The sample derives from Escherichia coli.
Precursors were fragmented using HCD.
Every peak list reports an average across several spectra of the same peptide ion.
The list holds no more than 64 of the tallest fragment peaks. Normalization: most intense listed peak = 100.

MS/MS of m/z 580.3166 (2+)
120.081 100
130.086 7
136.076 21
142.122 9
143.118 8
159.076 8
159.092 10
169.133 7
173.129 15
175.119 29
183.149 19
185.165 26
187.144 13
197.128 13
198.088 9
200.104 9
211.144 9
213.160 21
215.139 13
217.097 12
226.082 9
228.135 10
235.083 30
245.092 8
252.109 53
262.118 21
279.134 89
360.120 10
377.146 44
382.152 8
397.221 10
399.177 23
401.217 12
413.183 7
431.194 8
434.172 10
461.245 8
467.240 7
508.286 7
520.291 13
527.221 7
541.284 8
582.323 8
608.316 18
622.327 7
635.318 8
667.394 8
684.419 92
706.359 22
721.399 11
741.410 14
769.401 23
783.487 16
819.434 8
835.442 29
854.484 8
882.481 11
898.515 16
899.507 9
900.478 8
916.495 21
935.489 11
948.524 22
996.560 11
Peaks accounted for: 175.119 y1, 684.419 y5, 783.487 y6, 898.515 y7, 262.118 b2, 377.146 b3, 667.394 y5-NH3, 245.092 b2-NH3, 360.120 b3-NH3, 397.221 int. PLW, 120.081 Imm-F, 159.092 Imm-W, 899.507 y7 M+1
Matches: {"FNDVPLWIR": "99%"}
Modified residues: none | Calculated mass: 1158.6186 Da | Intensity explained: 33% | Bond coverage: 4 of 8 | Protein match: 23S rRNA (uracil(747)-C(5))-methyltransferase RlmC (rlmC, P75817) | Protein positions: 198-206 | Species: Escherichia coli | Order taken from the database: F1-N2, P5-I8